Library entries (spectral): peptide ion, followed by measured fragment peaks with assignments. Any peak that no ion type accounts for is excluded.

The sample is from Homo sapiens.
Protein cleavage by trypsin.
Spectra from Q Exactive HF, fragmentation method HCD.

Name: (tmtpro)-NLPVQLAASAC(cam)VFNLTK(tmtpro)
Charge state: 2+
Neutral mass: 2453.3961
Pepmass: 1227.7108
# m/e Height Annotation
305.215 187 cleaved tag
325.188 114 internal-PVQ
391.264 71 a_1
419.258 912 b_1
451.321 498 y_1
504.347 396 a_2
532.342 999 b_2
552.369 416 y_2
629.396 87 b_3
665.453 189 y_3
700.470 118 a_4
728.464 303 b_4
779.497 243 y_4
856.523 342 b_5
926.564 242 y_5
969.609 234 b_6
1040.645 226 b_7
1111.685 132 b_8
1185.665 111 y_7
1198.717 66 b_9
1256.702 79 y_8
1343.735 116 y_9
1414.771 111 y_10
1485.806 103 y_11
1923.076 80 y_15
ID confidence: confident

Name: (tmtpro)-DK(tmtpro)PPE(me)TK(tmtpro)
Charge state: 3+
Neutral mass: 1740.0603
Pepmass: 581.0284
# m/e Height Annotation
305.215 999 cleaved tag
420.242 767 b_1
426.776 227 b_2^2+
451.320 665 y_1
552.369 240 y_2
661.421 271 y_6^2+
695.423 139 y_3
852.543 142 b_2
889.533 881 y_5
ID confidence: fairly confident

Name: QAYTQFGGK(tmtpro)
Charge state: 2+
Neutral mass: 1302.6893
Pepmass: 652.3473
# m/e Height Annotation
101.071 184 a_1
136.076 725 imm Y
172.108 245 a_2
182.093 272 b_2-H2O
183.077 70 b_2-NH3
200.103 357 b_2
230.114 217 internal-TQ
237.124 95 internal-YT-CO
247.108 138 internal-YT-H2O
265.118 115 internal-YT
305.215 170 cleaved tag
345.156 123 b_3-H2O
346.140 219 b_3-NH3
363.166 329 b_3
446.204 146 b_4-H2O
447.187 145 b_4-NH3
451.321 244 y_1
508.342 384 y_2
565.364 999 y_3
712.432 720 y_4
823.465 194 y_5-NH3
840.492 125 y_5
941.539 143 y_6
ID confidence: fairly confident

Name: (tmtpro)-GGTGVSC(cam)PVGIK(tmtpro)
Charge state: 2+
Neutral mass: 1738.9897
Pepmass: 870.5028
# m/e Height Annotation
305.215 326 cleaved tag
362.236 144 b_1
451.321 999 y_1
577.327 112 b_4
621.427 333 y_3
676.395 173 b_5
763.429 101 b_6
817.549 289 y_5
861.992 112 parent-NH3^2+
923.459 217 b_7
1119.580 129 b_9
1289.687 154 b_11
ID confidence: confident

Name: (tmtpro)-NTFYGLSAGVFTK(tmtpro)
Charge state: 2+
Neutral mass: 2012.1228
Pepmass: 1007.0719
# m/e Height Annotation
305.215 517 cleaved tag
419.258 833 b_1
451.321 999 y_1
492.311 188 a_2
520.306 677 b_2
552.369 775 y_2
639.380 328 a_3
667.375 811 b_3
699.438 915 y_3
802.444 232 a_4
830.439 561 b_4
855.531 475 y_5
887.461 579 b_5
926.565 303 y_6
972.552 154 a_6
973.553 175 a_6 isotope
1000.545 465 b_6
1001.548 478 b_6 isotope
1013.597 457 y_7
1087.576 222 b_7
1158.615 133 b_8
1159.619 174 b_8 isotope
1183.704 234 y_9
1215.636 210 b_9
1314.704 179 b_10
ID confidence: confident